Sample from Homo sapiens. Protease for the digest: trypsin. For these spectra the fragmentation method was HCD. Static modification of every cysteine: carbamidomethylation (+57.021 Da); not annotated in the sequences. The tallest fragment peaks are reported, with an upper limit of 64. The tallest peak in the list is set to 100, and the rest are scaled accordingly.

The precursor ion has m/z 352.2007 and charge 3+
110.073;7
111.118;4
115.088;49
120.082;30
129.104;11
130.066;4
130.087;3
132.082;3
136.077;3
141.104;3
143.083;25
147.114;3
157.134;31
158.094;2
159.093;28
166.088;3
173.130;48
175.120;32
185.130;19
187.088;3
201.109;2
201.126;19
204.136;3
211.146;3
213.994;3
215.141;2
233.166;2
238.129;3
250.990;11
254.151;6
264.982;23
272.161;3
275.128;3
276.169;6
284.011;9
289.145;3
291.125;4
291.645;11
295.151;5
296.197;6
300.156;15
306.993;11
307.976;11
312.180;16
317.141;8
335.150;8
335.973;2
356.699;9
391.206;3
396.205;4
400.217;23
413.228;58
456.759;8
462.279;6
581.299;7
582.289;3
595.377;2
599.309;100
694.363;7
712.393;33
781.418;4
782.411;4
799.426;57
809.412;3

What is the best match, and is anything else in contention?
1. AALSLWTHR - confident, 99%

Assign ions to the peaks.
110.073  H immonium
115.088  a_2
143.083  b_2
157.134  int. AL-CO
158.094  y_1-NH3
159.093  W immonium
173.130  int. LS-CO
175.120  y_1
185.130  int. AL
201.126  int. LS
254.151  int. ALS-H2O
272.161  int. ALS
291.645  y_4-NH3^2+
295.151  y_2-NH3
300.156  y_4^2+
312.180  y_2
356.699  y_5^2+
396.205  y_3-NH3
400.217  y_6^2+
413.228  y_3
456.759  y_7^2+
581.299  y_4-H2O
599.309  y_4
712.393  y_5
781.418  y_6-H2O
799.426  y_6